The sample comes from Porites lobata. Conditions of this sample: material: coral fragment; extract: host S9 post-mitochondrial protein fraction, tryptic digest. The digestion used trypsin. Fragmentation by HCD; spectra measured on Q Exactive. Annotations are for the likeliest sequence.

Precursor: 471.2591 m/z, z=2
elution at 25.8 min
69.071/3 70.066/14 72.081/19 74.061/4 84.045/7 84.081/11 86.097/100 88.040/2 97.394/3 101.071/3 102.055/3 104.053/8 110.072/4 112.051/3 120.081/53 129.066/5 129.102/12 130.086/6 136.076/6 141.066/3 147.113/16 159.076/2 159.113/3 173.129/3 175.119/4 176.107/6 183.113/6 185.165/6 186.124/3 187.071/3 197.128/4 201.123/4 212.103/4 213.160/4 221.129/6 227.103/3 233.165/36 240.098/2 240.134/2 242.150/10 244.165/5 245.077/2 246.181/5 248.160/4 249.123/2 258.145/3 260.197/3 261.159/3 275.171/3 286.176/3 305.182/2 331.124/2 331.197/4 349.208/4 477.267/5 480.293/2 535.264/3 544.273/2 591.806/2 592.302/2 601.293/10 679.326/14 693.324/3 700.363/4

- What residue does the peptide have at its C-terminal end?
  K (lysine).

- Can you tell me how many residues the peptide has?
  10 amino acid residues.

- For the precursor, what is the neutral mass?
  940.504 Da, which is the difference m/z − 1.00728 multiplied by 2.

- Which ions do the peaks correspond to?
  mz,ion
86.097,immonium L/I
72.081,immonium V
147.113,y1
70.066,immonium P
129.102,y1-H2O
84.081,immonium K-NH3
242.150,b3
601.293,y6
84.045,immonium Q-NH3
130.086,y1-NH3
129.066,b2
700.363,y7
212.103,int. GGP
101.071,a2
258.145,y2-NH3
275.171,y2
88.040,immonium D
544.273,y5

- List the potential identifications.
  GALVGGPDQK (90%)

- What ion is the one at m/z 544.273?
  The peak at m/z 544.273 is assigned to y5, which represents the last 5 residues (GPDQK), charge 1+.

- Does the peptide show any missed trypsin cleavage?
  Missed cleavages: none.